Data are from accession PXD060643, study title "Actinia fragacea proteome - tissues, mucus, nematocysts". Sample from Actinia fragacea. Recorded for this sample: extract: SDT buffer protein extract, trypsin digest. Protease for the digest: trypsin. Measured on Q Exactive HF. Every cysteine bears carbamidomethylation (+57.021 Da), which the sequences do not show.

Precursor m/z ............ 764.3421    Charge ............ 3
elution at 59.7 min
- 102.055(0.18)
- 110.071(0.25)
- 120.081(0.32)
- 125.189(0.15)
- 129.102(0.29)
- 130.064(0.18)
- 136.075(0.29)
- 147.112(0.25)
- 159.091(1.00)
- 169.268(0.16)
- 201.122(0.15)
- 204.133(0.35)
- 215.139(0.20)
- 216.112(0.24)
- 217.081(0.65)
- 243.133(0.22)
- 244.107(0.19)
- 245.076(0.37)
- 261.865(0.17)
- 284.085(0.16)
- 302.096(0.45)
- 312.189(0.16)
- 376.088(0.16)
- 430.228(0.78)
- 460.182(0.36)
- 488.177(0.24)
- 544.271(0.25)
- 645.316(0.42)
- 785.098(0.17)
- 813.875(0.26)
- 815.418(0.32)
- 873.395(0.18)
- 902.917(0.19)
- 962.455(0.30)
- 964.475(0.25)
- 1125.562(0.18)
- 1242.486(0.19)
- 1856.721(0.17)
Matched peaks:
147.112	y1 +K
204.133	y2 +G
430.228	y4 +PE
544.271	y5 +N
645.316	y6 +T
815.418	y8 +GL
962.455	y9 +M[Oxidation]
245.076	b2 +DE
302.096	b3 +G
488.177	b4 +W
129.102	y1-H2O
284.085	b3-H2O
217.081	a2
460.182	a4
215.139	int(LT)
216.112	int(GW-CO)
244.107	int(GW)
102.055	imm(E)
110.071	imm(H)
159.091	imm(W)
Candidate sequences:
- DEGWLAEHM[Oxidation]MIM[Oxidation]GLTNPEGK: 0.50
- DEGWLAEHMM[Oxidation]IM[Oxidation]GLTNPEGK: 0.50
Same sequence; the site is what is uncertain.
From protein: phosphoenolpyruvate carboxykinase (GTP) (LOC116303070, A0A6P8IMW7); Location: 280-299